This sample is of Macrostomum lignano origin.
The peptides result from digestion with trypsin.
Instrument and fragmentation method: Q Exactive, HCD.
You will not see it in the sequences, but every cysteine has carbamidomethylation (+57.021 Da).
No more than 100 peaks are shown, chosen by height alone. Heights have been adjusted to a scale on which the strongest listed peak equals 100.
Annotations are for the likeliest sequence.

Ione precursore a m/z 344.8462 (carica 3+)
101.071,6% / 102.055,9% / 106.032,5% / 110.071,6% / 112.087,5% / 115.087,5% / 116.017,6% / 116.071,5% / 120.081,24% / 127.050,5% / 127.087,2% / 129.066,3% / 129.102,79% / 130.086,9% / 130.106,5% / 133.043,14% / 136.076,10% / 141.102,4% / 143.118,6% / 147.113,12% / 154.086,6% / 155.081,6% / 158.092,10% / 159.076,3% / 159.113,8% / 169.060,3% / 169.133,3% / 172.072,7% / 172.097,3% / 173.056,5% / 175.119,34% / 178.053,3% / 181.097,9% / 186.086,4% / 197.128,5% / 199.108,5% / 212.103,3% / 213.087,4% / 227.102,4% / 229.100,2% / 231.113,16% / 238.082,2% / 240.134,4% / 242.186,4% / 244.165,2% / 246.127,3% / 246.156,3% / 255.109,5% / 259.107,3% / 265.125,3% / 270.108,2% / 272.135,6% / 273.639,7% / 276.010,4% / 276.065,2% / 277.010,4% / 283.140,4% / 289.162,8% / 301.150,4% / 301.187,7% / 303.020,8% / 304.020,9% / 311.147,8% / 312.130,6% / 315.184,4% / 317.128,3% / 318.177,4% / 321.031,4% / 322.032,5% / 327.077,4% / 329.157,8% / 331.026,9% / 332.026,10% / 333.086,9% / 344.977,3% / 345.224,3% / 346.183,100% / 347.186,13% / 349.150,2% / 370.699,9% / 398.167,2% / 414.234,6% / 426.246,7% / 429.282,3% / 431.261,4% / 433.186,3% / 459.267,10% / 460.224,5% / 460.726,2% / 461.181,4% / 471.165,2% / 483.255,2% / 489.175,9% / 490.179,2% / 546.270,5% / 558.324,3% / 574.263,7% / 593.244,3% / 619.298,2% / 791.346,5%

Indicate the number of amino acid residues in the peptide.
It contains 9 residues.

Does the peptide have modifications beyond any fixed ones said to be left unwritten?
None.

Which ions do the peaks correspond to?
175.119 y1 +R | 289.162 y2 +N | 459.267 y4 +IG | 619.298 y5 +C | 791.346 y7 +GD | 460.224 y8^2 +K | 242.186 b2 +IK | 414.234 b4 +GD | 574.263 b5 +C | 158.092 y1-NH3 | 272.135 y2-NH3 | 329.157 y3-NH3 | 141.102 b3-H2O^2 | 199.108 b4-NH3^2 | 546.270 a5 | 112.087 imm R-NH3 | 133.043 imm C(cam) | 460.726 y8^2+i

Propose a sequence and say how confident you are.
IKGDCIGNR (confidence 99%)